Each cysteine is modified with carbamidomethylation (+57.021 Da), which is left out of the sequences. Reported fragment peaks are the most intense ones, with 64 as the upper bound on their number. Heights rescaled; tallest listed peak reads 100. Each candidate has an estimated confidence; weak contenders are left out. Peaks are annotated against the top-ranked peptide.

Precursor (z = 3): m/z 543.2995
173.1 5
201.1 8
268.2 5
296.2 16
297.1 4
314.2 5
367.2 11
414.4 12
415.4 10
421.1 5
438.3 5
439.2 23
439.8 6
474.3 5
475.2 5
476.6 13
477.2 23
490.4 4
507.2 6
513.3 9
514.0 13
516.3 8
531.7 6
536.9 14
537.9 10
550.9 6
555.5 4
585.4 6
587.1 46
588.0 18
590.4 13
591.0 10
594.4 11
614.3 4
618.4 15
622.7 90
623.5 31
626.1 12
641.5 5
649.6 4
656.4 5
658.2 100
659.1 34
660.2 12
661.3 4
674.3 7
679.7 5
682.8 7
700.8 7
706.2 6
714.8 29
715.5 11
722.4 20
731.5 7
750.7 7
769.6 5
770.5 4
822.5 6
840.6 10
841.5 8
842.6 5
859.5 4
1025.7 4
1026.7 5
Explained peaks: 658.2 y13++ | 622.7 y12++ | 587.1 y11++ | 714.8 y14++ | 296.2 b3-H2O+ | 414.4 y4+ | 367.2 b4-H2O+ | 840.6 y8+ | 513.3 y10++ | 201.1 b2+ | 769.6 y7+ | 438.3 b5-H2O+ | 656.4 b13++ | 314.2 b3+ | 173.1 a2+ | 641.5 y6+ | 1025.7 y10+ | 859.5 b9+
Assignment: EALAAM[Oxidation]NAAQVKPLGK, probability 99%
Molecular formula: C70H122N20O22S
Calculated mass: 1626.8763 Da
Precursor mass error: +0.2 ppm
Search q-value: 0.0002
Protein: Treacle protein (TCOF1, Q13428)
Protein positions: 487-502
Order not shown by the fragments: E1-A2, N7-A8, V11-K12, L14-K16

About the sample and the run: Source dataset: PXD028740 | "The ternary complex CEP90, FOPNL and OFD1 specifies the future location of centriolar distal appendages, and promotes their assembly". Species: Homo sapiens. The sample: strain: HEK293 Flp-In T-REx; material: centrosome-nucleus complexes; extract: streptavidin pull-down (BioID). Protease: trypsin. Mass spectrometer: Orbitrap Fusion. Fragmentation method: CID. Fragments were measured at unit resolution, so match them within 0.5 m/z.